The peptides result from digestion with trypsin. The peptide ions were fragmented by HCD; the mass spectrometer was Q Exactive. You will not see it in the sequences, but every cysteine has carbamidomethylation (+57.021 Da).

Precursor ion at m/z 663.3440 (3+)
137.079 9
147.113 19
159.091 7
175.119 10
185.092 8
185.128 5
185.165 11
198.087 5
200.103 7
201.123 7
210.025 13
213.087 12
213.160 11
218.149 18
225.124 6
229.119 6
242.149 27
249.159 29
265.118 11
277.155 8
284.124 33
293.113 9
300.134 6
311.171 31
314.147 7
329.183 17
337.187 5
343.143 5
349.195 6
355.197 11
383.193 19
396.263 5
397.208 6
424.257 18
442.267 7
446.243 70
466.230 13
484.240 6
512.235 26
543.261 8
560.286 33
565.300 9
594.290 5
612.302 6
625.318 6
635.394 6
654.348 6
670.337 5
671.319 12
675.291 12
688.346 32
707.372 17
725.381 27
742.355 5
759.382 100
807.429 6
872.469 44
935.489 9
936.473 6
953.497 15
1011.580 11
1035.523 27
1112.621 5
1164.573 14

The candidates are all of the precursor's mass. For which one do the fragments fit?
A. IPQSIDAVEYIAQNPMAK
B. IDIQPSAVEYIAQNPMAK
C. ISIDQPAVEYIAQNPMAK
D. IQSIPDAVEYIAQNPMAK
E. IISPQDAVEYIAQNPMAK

D; IQSIPDAVEYIAQNPMAK. b and y ions matched: 13 for A, 14 for B, 14 for C, 16 for D and 13 for E.

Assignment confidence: confident, 99%
Assignments: y1 = 147.113, y2 = 218.149, y3 = 349.195, y4 = 446.243, y5 = 560.286, y6 = 688.346, y7 = 759.382, y8 = 872.469, y9 = 1035.523, y10 = 1164.573, b2 = 242.149, b3 = 329.183, b4 = 442.267, b6 = 654.348, b7 = 725.381, b9 = 953.497, y2-NH3 = 201.123, y5-NH3 = 543.261, y6-NH3 = 671.319, y7-NH3 = 742.355, b2-NH3 = 225.124, b3-H2O = 311.171, b4-H2O = 424.257, b7-H2O = 707.372, b8-NH3 = 807.429, b9-H2O = 935.489, b9-NH3 = 936.473, internal PD-CO = 185.092, internal IA = 185.128, internal AQ = 200.103, internal PD = 213.087, internal VE = 229.119, internal YI-CO = 249.159, internal EY-CO = 265.118, internal YI = 277.155, internal PDA = 284.124, internal EY = 293.113, internal AQN = 314.147, internal NPM = 343.143, internal PDAV = 383.193, internal IPDA = 397.208, internal PDAVE = 512.235